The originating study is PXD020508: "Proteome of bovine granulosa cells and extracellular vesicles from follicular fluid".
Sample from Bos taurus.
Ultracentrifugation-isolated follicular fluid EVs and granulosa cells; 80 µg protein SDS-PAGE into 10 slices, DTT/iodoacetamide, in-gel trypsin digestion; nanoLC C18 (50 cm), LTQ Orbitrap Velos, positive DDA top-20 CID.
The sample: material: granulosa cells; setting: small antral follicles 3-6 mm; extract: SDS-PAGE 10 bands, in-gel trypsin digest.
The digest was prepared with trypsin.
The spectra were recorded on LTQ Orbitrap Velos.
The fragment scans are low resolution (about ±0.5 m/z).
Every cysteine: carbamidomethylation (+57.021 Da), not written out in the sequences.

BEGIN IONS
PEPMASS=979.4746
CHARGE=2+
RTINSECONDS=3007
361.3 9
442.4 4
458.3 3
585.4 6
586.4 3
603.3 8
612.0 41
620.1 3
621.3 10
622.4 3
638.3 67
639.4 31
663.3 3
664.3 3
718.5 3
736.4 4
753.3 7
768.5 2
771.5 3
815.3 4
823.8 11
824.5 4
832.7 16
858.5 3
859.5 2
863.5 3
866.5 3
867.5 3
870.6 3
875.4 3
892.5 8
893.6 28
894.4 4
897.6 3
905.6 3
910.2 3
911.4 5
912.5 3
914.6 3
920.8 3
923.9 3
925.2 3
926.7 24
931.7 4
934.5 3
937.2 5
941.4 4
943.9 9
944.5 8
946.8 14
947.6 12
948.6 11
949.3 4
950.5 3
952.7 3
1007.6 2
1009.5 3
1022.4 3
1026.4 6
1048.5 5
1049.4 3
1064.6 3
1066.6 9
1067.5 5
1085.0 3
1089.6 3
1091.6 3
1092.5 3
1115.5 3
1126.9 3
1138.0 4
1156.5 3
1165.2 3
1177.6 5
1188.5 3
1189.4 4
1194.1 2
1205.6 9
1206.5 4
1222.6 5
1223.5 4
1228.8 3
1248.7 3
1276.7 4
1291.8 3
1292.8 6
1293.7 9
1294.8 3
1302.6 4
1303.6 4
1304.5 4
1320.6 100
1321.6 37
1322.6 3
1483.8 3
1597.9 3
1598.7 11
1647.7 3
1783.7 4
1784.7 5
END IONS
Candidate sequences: {"FFPASADRTVIDYNGER": "99%"}
Modifications: none
Molecular formula: C87H128N24O28
Calculated mass: 1956.9330 Da
Explained intensity: 54%
Source protein: Protein disulfide-isomerase (P4HB, P05307)
Protein positions: 447-463
Organism: Bos taurus
Observed mass: 1956.935 Da
Order not shown by the fragments: P3-A6, T9-V10, G15-E16
Explained peaks: 1320.6 b12 | 638.3 y5 | 612.0 y10++ | 1321.6 b12 isotope | 639.4 y5 isotope | 832.7 y15++ | 621.3 b6 | 1066.6 y9 | 1205.6 b11 | 361.3 y3 | 892.5 b8 | 603.3 b6-H2O | 753.3 y6 | 1048.5 y9-H2O | 1067.5 y9 isotope | 1784.7 b16 isotope | 1222.6 y10 | 1302.6 b12-H2O | 1223.5 y10 isotope | 1206.5 b11 isotope | 1783.7 b16 | 875.4 b8-NH3 | 622.4 b6 isotope | 718.5 b7-H2O | 1049.4 y9-H2O isotope | 866.5 y7 | 1483.8 b13 | 1597.9 b14